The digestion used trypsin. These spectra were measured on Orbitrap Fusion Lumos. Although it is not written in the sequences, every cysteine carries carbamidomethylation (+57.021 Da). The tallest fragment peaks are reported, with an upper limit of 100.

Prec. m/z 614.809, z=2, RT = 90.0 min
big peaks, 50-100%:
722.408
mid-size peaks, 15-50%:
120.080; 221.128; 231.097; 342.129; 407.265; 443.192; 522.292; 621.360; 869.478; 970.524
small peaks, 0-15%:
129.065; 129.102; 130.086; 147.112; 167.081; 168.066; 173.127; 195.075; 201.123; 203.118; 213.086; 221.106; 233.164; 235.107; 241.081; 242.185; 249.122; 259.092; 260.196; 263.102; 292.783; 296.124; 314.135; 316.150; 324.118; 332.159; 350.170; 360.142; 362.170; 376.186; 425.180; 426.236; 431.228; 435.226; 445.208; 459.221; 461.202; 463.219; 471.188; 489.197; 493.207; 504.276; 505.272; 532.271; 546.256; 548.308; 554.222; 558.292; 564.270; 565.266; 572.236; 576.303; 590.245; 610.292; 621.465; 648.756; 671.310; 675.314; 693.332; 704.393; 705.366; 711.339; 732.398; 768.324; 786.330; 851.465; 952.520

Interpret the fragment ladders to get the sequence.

With a charge of 2+, the precursor at m/z 614.809 amounts to 1227.603 Da as a neutral molecule.

y series | from C-terminus | start H2O + H+ (19.018):
y1 147.112: +128.094 = K
y2 260.196: +113.084 = L/I
y3 407.265: +147.069 = F
y4 522.292: +115.027 = D
y5 621.360: +99.068 = V
y6 722.408: +101.048 = T
y7 869.478: +147.070 = F
y8 970.524: +101.046 = T
Last y ion to whole peptide (MH+): 258.09 = a gap consistent with E + E

b ladder, read from the N-terminal end, beginning with a proton (1.007):
b2 259.092: +258.085 = a gap consistent with E + E
b3 360.142: +101.050 = T

Combined: [gap 258.085]TFTVDFLK. These steps give only the mass of each gap. Any L could be I.

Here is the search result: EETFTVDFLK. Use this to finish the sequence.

- EE: calculated 258.085, observed 258.085
Peptide mass: 1227.602 Da (calculated).

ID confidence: 99%
Fragment assignments: y6 (722.408), y8 (970.524), y7 (869.478), y5 (621.360), y4 (522.292), a2 (231.097), imm F (120.080), y3 (407.265), TF-CO internal (221.128), b3-H2O (342.129), b2-H2O (241.081), b2 (259.092), y1 (147.112), y2 (260.196), TVD internal (316.150), FTVD internal (463.219), TF internal (249.122), VDF internal (362.170), TFT-H2O internal (332.159), DF internal (263.102), y7-H2O (851.465), y1-NH3 (130.086), y1-H2O (129.102), b5-H2O (590.245), TFT internal (350.170), b3 (360.142), y8-H2O (952.520), TV internal (201.123), y4-H2O (504.276), y6-H2O (704.393), y2-H2O (242.185), DFL internal (376.186), TV-CO internal (173.127), y7-H2O++ (426.236), b4-H2O (489.197), DF-CO internal (235.107)